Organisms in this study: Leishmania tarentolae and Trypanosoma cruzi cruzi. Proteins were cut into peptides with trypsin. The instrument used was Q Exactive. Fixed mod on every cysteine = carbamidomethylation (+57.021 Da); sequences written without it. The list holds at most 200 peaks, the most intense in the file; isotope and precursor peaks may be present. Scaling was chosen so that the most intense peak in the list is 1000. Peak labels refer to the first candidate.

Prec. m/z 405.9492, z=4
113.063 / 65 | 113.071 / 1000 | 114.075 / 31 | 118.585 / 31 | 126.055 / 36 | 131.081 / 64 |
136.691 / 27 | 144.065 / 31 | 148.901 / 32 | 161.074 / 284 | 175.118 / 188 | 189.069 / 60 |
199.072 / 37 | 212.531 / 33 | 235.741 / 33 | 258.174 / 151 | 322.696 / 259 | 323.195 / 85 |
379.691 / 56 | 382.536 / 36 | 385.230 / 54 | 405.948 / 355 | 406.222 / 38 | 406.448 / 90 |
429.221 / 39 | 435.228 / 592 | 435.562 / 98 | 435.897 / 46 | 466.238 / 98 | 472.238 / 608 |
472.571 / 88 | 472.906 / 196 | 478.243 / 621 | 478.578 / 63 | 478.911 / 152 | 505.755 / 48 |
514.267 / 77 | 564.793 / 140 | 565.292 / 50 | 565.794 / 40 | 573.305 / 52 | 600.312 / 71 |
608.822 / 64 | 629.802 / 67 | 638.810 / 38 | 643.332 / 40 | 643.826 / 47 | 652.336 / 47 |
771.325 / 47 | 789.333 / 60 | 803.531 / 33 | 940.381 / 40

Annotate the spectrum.
175.118 is y1 | 258.174 is y4(2+) | 322.696 is y5(2+) | 573.305 is y9(2+) | 382.536 is y9(3+) | 608.822 is y10(2+) | 652.336 is y11(2+) | 435.228 is y11(3+) | 478.243 is y12(3+) | 189.069 is b2 | 385.230 is y3-17 | 514.267 is y8-17(2+) | 564.793 is y9-17(2+) | 600.312 is y10-17(2+) | 643.332 is y11-18(2+) | 643.826 is y11-17(2+) | 161.074 is a2 | 405.948 is p(4+) | 323.195 is y5(2+) 13C | 435.562 is y11(3+) 13C | 435.897 is y11(3+) 13C2 | 478.578 is y12(3+) 13C | 565.292 is y9-17(2+) 13C | 565.794 is y9-17(2+) 13C2

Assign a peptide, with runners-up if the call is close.
GMESATERDELARR
Conf.: confident, 99%
Lower-ranked matches: -

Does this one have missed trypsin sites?
2 found, after R8 and R13.

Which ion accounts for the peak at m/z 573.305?
The peak at m/z 573.305 is assigned to y9(2+), which represents the last 9 residues (TERDELARR), charge 2+.

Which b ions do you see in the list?
b2.